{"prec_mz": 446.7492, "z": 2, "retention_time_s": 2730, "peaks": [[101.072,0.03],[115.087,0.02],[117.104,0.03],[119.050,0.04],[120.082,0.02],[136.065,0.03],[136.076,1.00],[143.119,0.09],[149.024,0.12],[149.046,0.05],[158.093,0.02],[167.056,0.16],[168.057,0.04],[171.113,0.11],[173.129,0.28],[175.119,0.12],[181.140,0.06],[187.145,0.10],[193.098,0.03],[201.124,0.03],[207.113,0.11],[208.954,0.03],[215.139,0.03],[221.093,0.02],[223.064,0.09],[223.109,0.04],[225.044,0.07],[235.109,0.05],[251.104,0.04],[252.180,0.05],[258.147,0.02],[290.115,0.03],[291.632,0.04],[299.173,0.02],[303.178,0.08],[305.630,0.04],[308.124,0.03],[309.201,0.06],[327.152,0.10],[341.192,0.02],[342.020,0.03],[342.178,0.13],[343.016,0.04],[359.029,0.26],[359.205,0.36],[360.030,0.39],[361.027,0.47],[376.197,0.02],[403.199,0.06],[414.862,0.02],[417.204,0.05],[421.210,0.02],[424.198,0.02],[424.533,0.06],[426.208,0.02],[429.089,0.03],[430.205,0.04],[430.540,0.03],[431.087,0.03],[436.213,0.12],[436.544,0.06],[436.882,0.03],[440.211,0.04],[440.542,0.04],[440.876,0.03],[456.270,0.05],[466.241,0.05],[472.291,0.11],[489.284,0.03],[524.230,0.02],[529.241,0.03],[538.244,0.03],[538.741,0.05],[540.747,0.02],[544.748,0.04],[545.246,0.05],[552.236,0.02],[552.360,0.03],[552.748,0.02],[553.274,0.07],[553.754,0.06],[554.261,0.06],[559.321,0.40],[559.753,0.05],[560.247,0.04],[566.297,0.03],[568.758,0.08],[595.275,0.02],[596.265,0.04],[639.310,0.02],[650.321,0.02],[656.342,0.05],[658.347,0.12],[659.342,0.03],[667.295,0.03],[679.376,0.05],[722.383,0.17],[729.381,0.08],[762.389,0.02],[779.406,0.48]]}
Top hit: LGYSIPSR [99%]
PTMs: none | Formula: C40H65N11O12 | Calculated monoisotopic mass: 891.4814 Da | Share of listed intensity explained: 38% | Bonds covered: 6 of 7 | Protein: Claudin-9 (CLDN9, O95484) | Position in protein: 198-205 | Order not fixed by the main ion series: P6-S7
Fragment annotation: y1 (175.119), y3 (359.205), y4 (472.291), y5 (559.321), y6 (722.383), y7 (779.406), b2 (171.113), b4 (421.210), y1-NH3 (158.093), y3-H2O (341.192), y3-NH3 (342.178), b4-H2O (403.199), a2 (143.119), int GYS-H2O (290.115), int GYS (308.124), immonium Y (136.076)

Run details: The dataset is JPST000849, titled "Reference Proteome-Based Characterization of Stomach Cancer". The sample material stems from Homo sapiens. Conditions of this sample: strain: MKN-74; material: cells; health: stomach cancer; fraction: fraction 7. Proteins were cut into peptides with trypsin. Precursors were fragmented using HCD; instrument: Q Exactive.